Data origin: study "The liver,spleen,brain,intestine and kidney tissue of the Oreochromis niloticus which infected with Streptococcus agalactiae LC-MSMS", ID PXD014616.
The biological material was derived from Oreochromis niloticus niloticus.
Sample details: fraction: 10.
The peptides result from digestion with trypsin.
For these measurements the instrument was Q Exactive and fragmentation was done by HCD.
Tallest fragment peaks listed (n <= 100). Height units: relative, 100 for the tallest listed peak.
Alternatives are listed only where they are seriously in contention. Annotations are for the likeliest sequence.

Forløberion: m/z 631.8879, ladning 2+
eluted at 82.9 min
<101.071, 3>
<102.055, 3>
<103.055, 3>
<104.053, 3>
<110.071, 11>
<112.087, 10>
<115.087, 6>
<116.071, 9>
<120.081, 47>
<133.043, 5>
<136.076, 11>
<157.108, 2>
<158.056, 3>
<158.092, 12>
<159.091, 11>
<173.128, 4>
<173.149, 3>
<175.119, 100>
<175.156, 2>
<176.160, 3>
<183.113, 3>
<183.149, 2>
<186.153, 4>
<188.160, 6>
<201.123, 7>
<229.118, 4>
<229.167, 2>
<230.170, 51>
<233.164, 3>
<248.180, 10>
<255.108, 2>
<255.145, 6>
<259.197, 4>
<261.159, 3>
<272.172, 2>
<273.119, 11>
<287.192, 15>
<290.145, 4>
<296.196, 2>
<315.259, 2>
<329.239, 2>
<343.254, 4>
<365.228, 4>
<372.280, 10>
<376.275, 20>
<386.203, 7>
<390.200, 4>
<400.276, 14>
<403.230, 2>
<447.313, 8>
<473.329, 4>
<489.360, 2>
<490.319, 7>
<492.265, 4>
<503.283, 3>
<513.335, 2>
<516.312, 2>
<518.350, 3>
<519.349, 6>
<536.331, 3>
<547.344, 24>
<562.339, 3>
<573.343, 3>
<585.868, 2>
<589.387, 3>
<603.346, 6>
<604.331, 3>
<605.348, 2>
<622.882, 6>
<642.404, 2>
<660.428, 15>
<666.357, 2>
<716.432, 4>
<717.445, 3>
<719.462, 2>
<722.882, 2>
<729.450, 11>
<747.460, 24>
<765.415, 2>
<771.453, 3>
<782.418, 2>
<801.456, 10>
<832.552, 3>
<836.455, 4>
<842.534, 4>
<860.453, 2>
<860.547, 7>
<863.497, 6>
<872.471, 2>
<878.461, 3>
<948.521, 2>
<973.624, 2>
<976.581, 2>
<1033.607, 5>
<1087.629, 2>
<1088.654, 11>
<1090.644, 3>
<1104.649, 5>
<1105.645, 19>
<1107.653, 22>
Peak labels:
175.119,y(1)
290.145,y(2)
403.230,y(3)
516.312,y(4)
603.346,y(5)
716.432,y(6)
863.497,y(7)
976.581,y(8)
287.192,b(1)
400.276,b(2)
547.344,b(3)
660.428,b(4)
747.460,b(5)
860.547,b(6)
973.624,b(7)
1088.654,b(8)
157.108,y(1)-H2O
158.092,y(1)-NH3
273.119,y(2)-NH3
386.203,y(3)-NH3
729.450,b(5)-H2O
842.534,b(6)-H2O
259.197,a(1)
372.280,a(2)
519.349,a(3)
719.462,a(5)
832.552,a(6)
622.882,precursor-H2O(2+)
173.128,internal IS-CO
183.113,internal IS-H2O
201.123,internal IS
229.118,internal LD
233.164,internal LF-CO
261.159,internal LF
112.087,imm. R-NH3
120.081,imm. F
230.170,whole tag
Suggested sequence: [+229.1629]-GLFISILDR
Match confidence: near certain, 99%
Modified residues: a TMT 6/10/11-plex tag on the N-terminus
Share of listed intensity explained: 60%
Protein match: Malic enzyme (ME2, A0A669BWC1)
Taxon: Oreochromis niloticus
Residues whose order the peaks leave open: none